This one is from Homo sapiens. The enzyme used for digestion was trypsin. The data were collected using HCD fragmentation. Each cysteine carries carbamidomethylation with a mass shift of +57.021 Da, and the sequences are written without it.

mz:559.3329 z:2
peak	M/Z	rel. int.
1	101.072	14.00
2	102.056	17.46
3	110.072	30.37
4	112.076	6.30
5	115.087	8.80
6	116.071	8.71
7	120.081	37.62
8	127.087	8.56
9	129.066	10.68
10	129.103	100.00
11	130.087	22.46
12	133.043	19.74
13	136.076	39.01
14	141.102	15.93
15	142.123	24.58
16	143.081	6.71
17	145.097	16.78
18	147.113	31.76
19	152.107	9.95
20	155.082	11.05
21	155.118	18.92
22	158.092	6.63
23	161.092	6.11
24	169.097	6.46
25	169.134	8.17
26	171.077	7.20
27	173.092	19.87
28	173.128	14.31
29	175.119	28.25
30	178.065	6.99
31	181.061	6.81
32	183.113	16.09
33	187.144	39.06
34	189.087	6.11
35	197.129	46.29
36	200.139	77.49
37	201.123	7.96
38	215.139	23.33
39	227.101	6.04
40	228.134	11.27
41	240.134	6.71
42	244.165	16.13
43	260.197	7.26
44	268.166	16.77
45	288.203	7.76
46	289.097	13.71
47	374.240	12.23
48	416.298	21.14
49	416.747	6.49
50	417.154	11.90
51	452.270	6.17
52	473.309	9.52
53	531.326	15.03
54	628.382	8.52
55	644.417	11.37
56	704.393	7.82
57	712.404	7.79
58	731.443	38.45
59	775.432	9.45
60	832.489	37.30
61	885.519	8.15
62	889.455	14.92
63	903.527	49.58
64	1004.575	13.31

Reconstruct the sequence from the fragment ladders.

Neutral mass 1116.651 Da (precursor m/z 559.3329, 2+).

Series: y; read from: C-terminus; start: water plus a proton (19.018):
y1 147.113: +128.095 = K
y2 260.197: +113.084 = L/I
y3 416.298: +156.101 = R
y4 531.326: +115.028 = D
y6 731.443: +200.117 = a mass that would fit L/I + S, or T + V
y7 832.489: +101.046 = T
y8 903.527: +71.038 = A
y9 1004.575: +101.048 = T
From the last y ion to the whole peptide (MH+): 113.08 = L/I

Together the steps give LTAT[200.117 Da]DRLK, with each open stretch written as its mass. L stands for leucine or isoleucine, which have the same mass.

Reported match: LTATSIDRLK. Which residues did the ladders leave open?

- SI: calculated 200.116, observed 200.117
The whole peptide comes to 1116.650 Da, against 1116.651 measured.

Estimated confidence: firm, 99%
Assignments:
129.10 y1-18
903.53 y8
197.13 b2-18
187.14 a2
731.44 y6
832.49 y7
147.11 y1
215.14 b2
130.09 y1-17
416.30 y3
268.17 b3-18
531.33 y4
1004.58 y9
885.52 y8-18
260.20 y2
416.75 y7(2+)
452.27 y8(2+)